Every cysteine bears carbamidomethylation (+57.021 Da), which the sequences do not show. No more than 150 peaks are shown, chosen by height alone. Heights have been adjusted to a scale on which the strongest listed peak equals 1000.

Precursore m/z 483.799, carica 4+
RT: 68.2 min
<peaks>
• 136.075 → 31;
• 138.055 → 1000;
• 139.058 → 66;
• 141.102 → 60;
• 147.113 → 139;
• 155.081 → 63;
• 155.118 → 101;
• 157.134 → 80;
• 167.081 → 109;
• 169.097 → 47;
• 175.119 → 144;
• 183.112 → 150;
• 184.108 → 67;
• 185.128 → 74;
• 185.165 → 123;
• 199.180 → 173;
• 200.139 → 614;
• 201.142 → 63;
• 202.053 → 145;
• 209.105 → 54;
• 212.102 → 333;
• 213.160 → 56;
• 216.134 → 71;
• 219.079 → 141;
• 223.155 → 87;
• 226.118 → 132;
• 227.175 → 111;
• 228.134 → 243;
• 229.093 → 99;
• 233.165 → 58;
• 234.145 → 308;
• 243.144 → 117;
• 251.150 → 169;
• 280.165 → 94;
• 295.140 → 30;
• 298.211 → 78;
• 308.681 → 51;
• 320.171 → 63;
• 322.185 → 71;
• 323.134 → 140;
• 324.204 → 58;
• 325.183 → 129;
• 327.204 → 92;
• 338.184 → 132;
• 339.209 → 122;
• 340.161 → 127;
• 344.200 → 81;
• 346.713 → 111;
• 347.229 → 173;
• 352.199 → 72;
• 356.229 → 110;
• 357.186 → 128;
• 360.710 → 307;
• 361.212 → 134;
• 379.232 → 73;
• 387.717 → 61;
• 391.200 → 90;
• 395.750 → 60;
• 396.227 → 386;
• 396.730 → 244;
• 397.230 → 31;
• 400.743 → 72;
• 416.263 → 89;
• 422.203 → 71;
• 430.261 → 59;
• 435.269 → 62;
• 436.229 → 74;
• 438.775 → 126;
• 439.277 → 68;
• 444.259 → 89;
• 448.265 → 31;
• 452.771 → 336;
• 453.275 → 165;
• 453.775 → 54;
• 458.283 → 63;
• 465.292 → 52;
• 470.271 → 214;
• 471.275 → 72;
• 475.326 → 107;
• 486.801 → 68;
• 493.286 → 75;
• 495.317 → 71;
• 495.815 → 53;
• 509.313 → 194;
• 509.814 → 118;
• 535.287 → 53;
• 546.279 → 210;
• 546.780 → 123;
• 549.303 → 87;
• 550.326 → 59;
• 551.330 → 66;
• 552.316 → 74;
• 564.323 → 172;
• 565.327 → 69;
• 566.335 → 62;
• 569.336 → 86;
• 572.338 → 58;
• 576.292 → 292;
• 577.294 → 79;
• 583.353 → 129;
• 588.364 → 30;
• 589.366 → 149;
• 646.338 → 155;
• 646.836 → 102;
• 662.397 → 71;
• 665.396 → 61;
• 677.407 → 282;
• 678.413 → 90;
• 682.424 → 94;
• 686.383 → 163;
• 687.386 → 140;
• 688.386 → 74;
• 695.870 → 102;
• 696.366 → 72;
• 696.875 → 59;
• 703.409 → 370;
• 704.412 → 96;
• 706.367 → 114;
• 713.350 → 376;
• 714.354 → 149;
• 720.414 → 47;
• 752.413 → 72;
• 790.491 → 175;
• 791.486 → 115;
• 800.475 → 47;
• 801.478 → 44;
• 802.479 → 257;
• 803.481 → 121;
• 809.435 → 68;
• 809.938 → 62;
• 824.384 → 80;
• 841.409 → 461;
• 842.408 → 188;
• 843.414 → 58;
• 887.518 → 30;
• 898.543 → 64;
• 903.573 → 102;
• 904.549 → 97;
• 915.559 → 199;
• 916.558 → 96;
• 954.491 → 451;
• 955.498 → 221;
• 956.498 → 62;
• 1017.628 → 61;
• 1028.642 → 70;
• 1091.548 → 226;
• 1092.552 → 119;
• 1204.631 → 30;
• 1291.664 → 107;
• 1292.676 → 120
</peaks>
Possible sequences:
1) NLKNLHALILVNNKISK (prob. 99%)
Mods: none
Formula: C87H154N26O23
Theoretical neutral mass: 1931.1680 Da
Share of listed intensity explained: 37%
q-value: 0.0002
Ions assigned:
- y1, 147.113
- a2, 200.139
- a2 iso1, 201.142
- y2-H2O, 216.134
- b2, 228.134
- y2, 234.145
- internal ALI, 298.211
- internal LHA, 322.185
- internal LVN, 327.204
- y3, 347.229
- b6-NH3²⁺, 352.199
- b3, 356.229
- internal NNK, 357.186
- b6²⁺, 360.710
- b6²⁺ iso1, 361.212
- b7-NH3²⁺, 387.717
- b7²⁺, 396.227
- b7²⁺ iso1, 396.730
- b7²⁺ iso2, 397.230
- internal LHAL, 435.269
- internal NLHA, 436.229
- b8-NH3²⁺, 444.259
- b8²⁺, 452.771
- b8²⁺ iso1, 453.275
- b8²⁺ iso2, 453.775
- y8²⁺, 458.283
- b4, 470.271
- b4 iso1, 471.275
- y4, 475.326
- internal KNLH, 493.286
- b9²⁺, 509.313
- b9²⁺ iso1, 509.814
- y5-NH3, 572.338
- b5, 583.353
- y5, 589.366
- y6-NH3, 686.383
- y6-NH3 iso1, 687.386
- y6-NH3 iso2, 688.386
- y6, 703.409
- y6 iso1, 704.412
- b6, 720.414
- y7, 802.479
- y7 iso1, 803.481
- y8, 915.559
- y8 iso1, 916.558
- b9, 1017.628
- y9, 1028.642
Probable co-eluting peptide: AM(+15.99)PNLVSLHLQHCQIR, 4+, precursor 484.00. Ions: y1 175.119, b2 219.079, y3 416.263, y4 576.292, y5 713.350, y6 841.409, y7 954.491, y8 1091.548, y9 1204.631, y10 1291.664

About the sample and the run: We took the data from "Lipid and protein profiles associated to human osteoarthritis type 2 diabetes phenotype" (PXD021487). The biological material was derived from Homo sapiens. Recorded for this sample: material: cartilage tissue; clinical group: osteoarthritis; extract: tryptic peptide digest. Enzyme: trypsin. These are HCD spectra acquired on Q Exactive.